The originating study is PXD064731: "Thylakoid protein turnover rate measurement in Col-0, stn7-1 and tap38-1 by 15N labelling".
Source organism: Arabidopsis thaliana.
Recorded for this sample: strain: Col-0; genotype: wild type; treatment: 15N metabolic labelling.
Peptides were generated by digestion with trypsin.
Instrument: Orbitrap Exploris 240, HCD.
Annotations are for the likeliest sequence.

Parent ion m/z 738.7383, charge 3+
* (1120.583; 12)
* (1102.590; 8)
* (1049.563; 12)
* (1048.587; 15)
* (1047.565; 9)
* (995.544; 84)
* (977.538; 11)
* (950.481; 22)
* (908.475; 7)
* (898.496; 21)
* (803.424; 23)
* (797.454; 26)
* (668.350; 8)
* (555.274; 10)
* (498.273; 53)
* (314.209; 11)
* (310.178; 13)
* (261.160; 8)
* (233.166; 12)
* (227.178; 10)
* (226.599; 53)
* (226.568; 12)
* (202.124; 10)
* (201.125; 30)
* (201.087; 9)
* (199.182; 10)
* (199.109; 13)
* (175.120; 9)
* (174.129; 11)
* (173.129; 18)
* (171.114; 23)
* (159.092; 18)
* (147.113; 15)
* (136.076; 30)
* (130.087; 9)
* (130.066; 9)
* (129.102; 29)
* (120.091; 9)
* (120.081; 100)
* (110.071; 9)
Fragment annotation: 147.113 y1 +K | 310.178 y2 +Y | 797.454 y7 | 898.496 y8 +T | 995.544 y9 +P | 498.273 y9^2+ | 803.424 b7 | 950.481 b8 +F | 1120.583 b10 +LG | 129.102 y1-H2O | 130.087 y1-NH3 | 977.538 y9-H2O | 1102.590 b10-H2O | 171.114 internal GL | 173.129 internal SL-CO | 199.109 internal PT | 199.182 internal LL-CO | 201.125 internal SL | 227.178 internal LL | 233.166 internal LF-CO | 261.160 internal LF | 314.209 internal SLL | 120.081 imm(F) | 136.076 imm(Y) | 159.092 imm(W)
What it could be:
#1 FN[Deamidated]GLAWLFLGVPTSSSLLYK, 85%
Molecular formula: C108H160N22O28; Matched intensity: 76%; Bond coverage: 8 of 19; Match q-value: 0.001